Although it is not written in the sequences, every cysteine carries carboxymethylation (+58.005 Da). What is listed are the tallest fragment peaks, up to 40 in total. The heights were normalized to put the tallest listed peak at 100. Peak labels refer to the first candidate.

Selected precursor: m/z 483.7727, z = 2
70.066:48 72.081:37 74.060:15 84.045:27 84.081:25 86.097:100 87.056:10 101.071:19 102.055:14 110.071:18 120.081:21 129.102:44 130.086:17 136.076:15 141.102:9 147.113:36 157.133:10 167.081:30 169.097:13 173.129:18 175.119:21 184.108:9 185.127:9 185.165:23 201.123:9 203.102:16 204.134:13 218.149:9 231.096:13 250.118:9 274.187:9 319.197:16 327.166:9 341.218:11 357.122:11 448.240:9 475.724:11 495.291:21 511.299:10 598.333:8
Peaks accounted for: {"175.119": "y1", "511.299": "y5", "598.333": "y6", "201.123": "b2", "173.129": "a2", "70.066": "imm. P", "86.097": "imm. L/I"}
Proposed peptide: SLPASPPAAR
Est. probability: 90%
Modifications: none; Share of listed intensity explained: 28%; Backbone bonds with an ion: 4 of 9; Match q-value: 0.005; Organism: Callithrix jacchus; Precursor neutral mass: 965.531 Da; Order not fixed by the main ion series: S1-L2, P3-A4, P6-A9

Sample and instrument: Species listed for the study: Callithrix jacchus and Mus musculus. The sample: health: normal; time: adult; extract: postsynaptic density fraction. Digest: trypsin. The measurements used Q Exactive HF-X as the mass spectrometer and HCD for fragmentation.